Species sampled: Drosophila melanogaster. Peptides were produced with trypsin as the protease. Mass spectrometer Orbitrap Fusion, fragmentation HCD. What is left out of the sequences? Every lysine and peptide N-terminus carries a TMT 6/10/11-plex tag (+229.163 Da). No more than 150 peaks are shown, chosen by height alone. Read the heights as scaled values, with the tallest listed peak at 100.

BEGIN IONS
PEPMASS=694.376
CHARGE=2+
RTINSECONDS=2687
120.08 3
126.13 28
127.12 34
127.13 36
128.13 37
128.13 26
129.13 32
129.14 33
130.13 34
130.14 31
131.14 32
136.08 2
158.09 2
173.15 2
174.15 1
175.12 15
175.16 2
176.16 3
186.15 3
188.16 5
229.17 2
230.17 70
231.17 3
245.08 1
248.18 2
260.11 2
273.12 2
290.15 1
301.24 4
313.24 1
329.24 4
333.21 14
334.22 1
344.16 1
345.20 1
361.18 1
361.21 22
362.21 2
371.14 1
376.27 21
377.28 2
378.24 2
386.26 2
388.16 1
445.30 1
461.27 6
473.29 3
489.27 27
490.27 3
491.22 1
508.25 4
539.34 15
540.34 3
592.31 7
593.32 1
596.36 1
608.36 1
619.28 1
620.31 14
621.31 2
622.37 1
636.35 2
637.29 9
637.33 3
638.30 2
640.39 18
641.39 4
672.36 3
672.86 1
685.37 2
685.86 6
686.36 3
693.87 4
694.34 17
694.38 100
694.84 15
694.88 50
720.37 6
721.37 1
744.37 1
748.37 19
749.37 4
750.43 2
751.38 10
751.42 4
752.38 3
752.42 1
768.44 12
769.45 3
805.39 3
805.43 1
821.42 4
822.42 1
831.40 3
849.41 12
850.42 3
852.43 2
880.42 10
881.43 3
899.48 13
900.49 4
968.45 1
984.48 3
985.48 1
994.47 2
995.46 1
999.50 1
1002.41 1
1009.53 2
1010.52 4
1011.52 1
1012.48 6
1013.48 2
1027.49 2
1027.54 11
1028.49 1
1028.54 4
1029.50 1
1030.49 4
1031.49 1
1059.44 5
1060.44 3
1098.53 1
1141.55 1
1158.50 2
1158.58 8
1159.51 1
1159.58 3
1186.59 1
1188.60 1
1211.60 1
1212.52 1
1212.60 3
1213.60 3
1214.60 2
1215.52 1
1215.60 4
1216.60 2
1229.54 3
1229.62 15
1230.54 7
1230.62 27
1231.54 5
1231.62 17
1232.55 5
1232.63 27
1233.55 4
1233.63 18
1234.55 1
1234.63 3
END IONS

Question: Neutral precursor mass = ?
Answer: Applying (m/z − 1.00728) × 2 yields 1386.737 Da.

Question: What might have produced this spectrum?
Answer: MQMQTYK
Conf.: near certain, 99%

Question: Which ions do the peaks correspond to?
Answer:
tag reporter 126.13
tag reporter 127.12
tag reporter 127.13
tag reporter 128.13
tag reporter 128.13
tag reporter 129.13
tag reporter 129.14
tag reporter 130.13
tag reporter 130.14
tag reporter 131.14
imm. Y 136.08
intact tag 230.17
intact tag M+1 231.17
internal-QM 260.11
a1 333.21
a1 M+1 334.22
b1 361.21
b1 M+1 362.21
y1 376.27
y1 M+1 377.28
internal-QMQ 388.16
a2 461.27
b2 489.27
b2 M+1 490.27
y2 539.34
y2 M+1 540.34
a3 592.31
a3 M+1 593.32
b3 620.31
b3 M+1 621.31
y3-H2O 622.37
y3 640.39
y3 M+1 641.39
prec-H2O++ 685.37
prec-NH3++ 685.86
prec-NH3++ M+1 686.36
prec++ 694.38
prec++ M+1 694.88
a4 720.37
a4 M+1 721.37
b4 748.37
b4 M+1 749.37
y4-H2O 750.43
y4-NH3 751.42
y4-NH3 M+1 752.42
y4 768.44
y4 M+1 769.45
a5 821.42
a5 M+1 822.42
b5-H2O 831.40
b5 849.41
b5 M+1 850.42
y5 899.48
y5 M+1 900.49
a6 984.48
a6 M+1 985.48
b6-H2O 994.47
b6-H2O M+1 995.46
y6-H2O 1009.53
y6-NH3 1010.52
y6-NH3 M+1 1011.52
b6 1012.48
b6 M+1 1013.48
y6 1027.54
y6 M+1 1028.54
Likely also present: VGSYDEFADR/2 at m/z 694.34, with y1 175.12, y2 290.15, y3 361.18, b2 386.26, b3 473.29, y4 508.25, b4 636.35, y5 637.29, b5 751.38, b6 880.42, y8 1002.41, b7 1027.49, y9 1059.44, b8 1098.53